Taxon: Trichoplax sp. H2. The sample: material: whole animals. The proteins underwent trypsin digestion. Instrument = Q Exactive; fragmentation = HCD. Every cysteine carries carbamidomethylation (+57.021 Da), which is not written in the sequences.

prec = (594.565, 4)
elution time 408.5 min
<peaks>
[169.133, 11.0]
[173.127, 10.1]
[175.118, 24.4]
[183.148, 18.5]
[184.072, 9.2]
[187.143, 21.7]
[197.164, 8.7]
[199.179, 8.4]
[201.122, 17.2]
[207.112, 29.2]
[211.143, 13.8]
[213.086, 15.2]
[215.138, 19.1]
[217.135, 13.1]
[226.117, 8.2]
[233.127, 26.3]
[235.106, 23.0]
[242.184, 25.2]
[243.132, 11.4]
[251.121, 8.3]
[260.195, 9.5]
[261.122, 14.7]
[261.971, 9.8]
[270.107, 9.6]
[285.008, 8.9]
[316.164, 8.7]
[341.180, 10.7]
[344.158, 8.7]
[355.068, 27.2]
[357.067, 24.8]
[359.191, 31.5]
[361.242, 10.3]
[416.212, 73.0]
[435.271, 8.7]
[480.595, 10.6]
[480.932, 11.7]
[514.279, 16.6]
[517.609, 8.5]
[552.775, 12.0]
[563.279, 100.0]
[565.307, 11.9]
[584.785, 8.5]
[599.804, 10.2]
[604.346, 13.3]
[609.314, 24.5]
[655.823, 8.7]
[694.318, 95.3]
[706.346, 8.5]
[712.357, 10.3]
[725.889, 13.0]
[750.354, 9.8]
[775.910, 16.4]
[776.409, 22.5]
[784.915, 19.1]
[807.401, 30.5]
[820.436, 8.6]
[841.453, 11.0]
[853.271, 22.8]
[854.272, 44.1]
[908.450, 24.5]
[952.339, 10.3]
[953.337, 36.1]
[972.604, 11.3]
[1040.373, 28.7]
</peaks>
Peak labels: 359.19 = y3; 416.21 = y4; 563.28 = y5; 694.32 = y6; 807.40 = y7; 908.45 = y8; 584.79 = y10^2+; 242.18 = b2; 784.92 = b13^2+; 841.45 = b14^2+; 341.18 = y3-18; 169.13 = b3-18^2+; 775.91 = b13-18^2+; 187.14 = int(TI-28); 213.09 = int(PD); 215.14 = int(TI); 233.13 = int(PY-28); 243.13 = int(LE); 261.12 = int(PY); 270.11 = int(GPD); 776.41 = b13-18^2+ 13C
Proposed peptide: LKLEELHDKTPYTIMFGPDK - 90%
Modifications: none; Formula: C109H171N25O32S; Calculated mass: 2374.2243 Da; Bonds covered: 8 of 19; Source protein: Calnexin (TRIADDRAFT_50321, B3RYH9); Location: 98-117; Residues the ladder does not order: L1-K2, L3-T10, P11-Y12, P18-K20